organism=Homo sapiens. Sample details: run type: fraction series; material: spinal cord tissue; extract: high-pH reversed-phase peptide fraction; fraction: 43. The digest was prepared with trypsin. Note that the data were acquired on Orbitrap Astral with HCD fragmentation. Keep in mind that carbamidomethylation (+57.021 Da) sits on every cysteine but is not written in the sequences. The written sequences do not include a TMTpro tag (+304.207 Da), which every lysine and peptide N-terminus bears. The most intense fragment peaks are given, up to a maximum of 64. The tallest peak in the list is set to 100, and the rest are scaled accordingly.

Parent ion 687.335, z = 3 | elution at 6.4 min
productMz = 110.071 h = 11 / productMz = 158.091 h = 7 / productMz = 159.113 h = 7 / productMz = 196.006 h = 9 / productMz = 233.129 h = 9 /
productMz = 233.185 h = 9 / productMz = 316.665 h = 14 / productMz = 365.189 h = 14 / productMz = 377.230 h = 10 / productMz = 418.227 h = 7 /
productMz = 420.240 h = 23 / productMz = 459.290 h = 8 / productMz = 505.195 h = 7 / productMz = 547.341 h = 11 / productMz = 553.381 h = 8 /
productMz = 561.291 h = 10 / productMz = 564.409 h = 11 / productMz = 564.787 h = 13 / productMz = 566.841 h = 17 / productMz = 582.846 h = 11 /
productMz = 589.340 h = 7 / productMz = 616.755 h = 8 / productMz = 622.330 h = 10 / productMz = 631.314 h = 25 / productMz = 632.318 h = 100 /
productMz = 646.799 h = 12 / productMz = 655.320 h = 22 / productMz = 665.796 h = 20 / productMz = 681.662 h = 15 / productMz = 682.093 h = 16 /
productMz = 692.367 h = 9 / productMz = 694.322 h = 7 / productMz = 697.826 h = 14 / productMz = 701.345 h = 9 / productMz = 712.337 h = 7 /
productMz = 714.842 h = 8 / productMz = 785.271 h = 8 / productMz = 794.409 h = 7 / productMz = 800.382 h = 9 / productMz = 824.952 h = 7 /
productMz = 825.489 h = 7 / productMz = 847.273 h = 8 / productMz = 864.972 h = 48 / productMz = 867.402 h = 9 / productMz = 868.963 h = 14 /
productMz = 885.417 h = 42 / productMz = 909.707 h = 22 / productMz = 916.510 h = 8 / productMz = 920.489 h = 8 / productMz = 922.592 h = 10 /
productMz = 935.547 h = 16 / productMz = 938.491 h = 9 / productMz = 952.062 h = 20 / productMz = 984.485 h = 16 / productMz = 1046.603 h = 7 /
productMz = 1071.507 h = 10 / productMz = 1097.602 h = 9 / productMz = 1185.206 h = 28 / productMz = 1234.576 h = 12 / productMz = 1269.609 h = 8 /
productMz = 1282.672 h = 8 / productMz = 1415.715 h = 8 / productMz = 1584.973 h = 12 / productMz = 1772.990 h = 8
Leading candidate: DPDPPYSVETPYGYR (near certain)
Mods: only the fixed ones
Elemental formula: C88[13C]7H135N19[15N]2O30
Share of listed intensity explained: 30%
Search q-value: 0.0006
From protein: KN motif and ankyrin repeat domain-containing protein 2 (KANK2, Q63ZY3)
Residues: 27-41
Measured neutral mass: 2058.983 Da
Residues whose order the peaks leave open: P2-D3, E9-T10, P11-R15
Ions assigned:
655.320	y5
885.417	y7
984.485	y8
1071.507	y9
1234.576	y10
714.842	y12 2+
420.240	b1
632.318	b3
158.091	y1-NH3
867.402	y7-H2O
681.662	precursor-NH3 3+